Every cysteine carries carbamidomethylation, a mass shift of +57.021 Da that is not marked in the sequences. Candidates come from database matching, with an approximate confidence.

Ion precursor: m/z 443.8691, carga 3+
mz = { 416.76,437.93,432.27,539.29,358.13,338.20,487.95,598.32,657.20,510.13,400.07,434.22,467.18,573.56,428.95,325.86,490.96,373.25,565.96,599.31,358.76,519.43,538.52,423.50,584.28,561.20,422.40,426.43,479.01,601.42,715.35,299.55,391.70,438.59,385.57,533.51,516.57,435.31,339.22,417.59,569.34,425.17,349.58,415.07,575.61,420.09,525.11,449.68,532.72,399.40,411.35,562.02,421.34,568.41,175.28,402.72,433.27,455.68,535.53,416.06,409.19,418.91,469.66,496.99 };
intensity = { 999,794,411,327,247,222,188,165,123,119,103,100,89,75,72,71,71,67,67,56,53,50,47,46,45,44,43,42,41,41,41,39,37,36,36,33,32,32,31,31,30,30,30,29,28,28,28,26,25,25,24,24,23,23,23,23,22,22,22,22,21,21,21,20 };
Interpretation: QAKQEM(+15.99)MEYR
Estimated probability: 0.98
Elemental formula: C54H88N16O19S2
Theoretical neutral mass: 1328.5853 Da
Precursor mass error: +0.1 ppm
Matched intensity: 24%
Bond coverage: 4 of 9
Source protein: Desmin (Des, P31001)
Observed mass: 1328.585 Da
Stretches of unproven order: Q1-M6
Explained peaks:
| m/z | ion |
|---|---|
| 175.28 | y1 |
| 338.20 | y2 |
| 467.18 | y3 |
| 598.32 | y4 |
| 432.27 | b7^2 |
| 487.95 | b8-18^2 |
| 358.13 | b6-17^2 or b6-18^2 |
| 599.31 | y4 M+1 |

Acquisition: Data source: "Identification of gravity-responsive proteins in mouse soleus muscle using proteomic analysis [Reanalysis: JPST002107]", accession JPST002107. The sample under study is from Mus musculus. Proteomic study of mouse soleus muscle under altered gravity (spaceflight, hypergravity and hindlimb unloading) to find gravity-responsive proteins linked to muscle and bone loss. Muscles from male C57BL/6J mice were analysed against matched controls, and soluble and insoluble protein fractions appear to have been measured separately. The sample: strain: C57BL/6J; material: soleus muscle; treatment: hypergravity. Digest: trypsin. Note that the instrument was LTQ Orbitrap Elite. Fragments were measured at unit resolution, so match them within 0.5 m/z.